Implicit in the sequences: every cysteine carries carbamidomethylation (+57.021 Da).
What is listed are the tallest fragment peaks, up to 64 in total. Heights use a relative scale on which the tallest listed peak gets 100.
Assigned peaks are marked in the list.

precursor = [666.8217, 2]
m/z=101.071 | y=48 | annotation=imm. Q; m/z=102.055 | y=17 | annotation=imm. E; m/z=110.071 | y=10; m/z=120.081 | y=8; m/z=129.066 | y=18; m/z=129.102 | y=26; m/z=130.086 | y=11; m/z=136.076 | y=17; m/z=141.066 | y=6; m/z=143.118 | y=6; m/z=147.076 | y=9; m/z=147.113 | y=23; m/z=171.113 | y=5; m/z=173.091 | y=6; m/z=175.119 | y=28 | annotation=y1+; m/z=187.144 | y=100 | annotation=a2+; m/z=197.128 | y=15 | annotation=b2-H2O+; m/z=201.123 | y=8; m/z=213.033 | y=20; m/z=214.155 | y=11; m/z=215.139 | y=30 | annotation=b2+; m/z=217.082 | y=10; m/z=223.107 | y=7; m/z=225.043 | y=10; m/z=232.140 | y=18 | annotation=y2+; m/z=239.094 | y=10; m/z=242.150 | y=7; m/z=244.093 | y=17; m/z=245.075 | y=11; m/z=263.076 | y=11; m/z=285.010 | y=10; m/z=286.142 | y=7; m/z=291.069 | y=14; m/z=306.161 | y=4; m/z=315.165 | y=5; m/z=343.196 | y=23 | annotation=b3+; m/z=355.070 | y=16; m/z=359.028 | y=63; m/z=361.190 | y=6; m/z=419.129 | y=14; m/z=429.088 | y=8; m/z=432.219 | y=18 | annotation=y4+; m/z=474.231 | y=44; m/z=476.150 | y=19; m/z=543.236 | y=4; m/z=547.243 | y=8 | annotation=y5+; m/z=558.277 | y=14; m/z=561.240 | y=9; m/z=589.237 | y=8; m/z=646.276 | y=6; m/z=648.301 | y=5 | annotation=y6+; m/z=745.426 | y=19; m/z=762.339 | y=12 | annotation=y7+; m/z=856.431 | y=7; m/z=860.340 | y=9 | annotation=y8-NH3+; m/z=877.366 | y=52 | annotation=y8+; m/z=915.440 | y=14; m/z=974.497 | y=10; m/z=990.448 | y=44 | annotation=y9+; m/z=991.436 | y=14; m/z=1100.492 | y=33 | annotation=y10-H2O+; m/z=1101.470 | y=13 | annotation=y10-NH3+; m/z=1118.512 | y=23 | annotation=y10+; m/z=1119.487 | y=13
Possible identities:
#1 TIQIDNTDAEGR (confidence 0.99)
Monoisotopic mass: 1331.6317 Da; Error: -2.2 ppm; Intensity explained: 46%; Bonds covered: 9 of 11; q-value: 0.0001; Species: Danio rerio; Neutral mass: 1331.629 Da

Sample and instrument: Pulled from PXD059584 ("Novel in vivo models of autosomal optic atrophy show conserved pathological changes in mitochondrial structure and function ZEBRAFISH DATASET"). Sample organism: Danio rerio. Sample details: material: larval heads. The sample was digested using trypsin. MS instrument: Q Exactive. Fragment m/z values are singly charged equivalents where a charge could be assigned, and as recorded otherwise.